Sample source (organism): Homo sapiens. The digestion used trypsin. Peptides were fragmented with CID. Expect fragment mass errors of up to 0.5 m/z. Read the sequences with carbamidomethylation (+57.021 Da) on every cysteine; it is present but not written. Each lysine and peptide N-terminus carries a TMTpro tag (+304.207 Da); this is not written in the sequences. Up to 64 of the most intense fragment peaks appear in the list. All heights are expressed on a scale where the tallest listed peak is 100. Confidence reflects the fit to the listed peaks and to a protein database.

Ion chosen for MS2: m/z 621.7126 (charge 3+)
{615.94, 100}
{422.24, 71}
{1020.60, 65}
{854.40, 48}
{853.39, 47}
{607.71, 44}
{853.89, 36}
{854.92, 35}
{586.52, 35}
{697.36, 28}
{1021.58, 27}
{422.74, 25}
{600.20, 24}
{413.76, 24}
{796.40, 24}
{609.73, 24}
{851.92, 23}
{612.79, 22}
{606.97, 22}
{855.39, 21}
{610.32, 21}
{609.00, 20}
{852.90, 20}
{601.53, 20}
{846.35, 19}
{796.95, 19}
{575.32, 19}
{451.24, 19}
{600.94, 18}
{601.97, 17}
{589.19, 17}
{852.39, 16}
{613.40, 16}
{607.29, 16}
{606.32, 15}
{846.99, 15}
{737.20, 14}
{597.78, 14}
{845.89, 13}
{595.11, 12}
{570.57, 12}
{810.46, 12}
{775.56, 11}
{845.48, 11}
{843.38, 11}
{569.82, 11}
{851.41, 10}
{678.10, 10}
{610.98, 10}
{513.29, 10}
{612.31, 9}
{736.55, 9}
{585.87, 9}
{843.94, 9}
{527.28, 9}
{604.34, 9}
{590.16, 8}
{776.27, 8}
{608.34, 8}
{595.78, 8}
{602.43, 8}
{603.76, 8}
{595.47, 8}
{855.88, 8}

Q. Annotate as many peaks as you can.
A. 600.20 y5, 697.36 y6, 810.46 y7, 1020.60 y9, 843.38 b4, 527.28 b6 2+, 796.40 b11 2+, 422.24 b4 2+ or b8 3+, 615.94 precursor-H2O 3+, 1021.58 y9 13C

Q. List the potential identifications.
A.
#1 RRPEPIIPVTQPR (0.95)

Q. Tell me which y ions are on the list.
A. y5, y6, y7 and y9.

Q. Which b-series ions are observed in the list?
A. b4, b6 and b11.

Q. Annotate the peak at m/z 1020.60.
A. That peak, m/z 1020.60, is y9: the last 9 residues (PIIPVTQPR), charge 1+.